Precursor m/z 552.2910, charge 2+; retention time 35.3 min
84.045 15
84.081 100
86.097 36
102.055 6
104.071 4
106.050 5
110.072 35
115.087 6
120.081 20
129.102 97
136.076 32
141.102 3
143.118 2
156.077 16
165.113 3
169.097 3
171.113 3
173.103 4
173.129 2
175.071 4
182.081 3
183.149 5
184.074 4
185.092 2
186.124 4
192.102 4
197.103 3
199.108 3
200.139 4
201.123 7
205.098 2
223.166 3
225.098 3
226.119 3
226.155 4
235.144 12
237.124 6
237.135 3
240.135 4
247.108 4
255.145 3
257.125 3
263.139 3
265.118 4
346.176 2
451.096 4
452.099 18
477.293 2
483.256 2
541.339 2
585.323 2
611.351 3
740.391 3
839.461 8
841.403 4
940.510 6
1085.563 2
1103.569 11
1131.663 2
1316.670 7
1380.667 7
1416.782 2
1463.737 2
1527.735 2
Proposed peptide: YTVEKVEVH (prob. 0.80); YTVEEVKVH (prob. 0.20)
The evidence is split between these peptides.
Neutral mass: 1102.567 Da
Marked peaks, taking the likeliest candidate:
84.05  imm. E-H2O
84.08  imm. K-NH3
102.06  imm. E
110.07  imm. H
136.08  imm. Y
156.08  y1
237.12  a2
237.14  y2-H2O
247.11  b2-H2O
255.15  y2
265.12  b2
346.18  b3-H2O
483.26  y4
611.35  y5
740.39  y6
839.46  y7
940.51  y8
1103.57  precursor

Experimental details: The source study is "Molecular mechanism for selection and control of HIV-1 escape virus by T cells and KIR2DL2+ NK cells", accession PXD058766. The study's record names Homo sapiens and Human immunodeficiency virus 1. Experimental condition: strain: CD4.221-C*12:02; material: B lymphoblastoid cells; treatment: HIV-1 NL4-3 PolV472A infection; genotype: virus Pol V472A mutant; time: 3 days post infection; extract: HLA class I peptides (W6/32 immunoprecipitation); fraction: even fraction pool. The experiment did not involve protease digestion of the sample. Analysis was carried out on Q Exactive HF.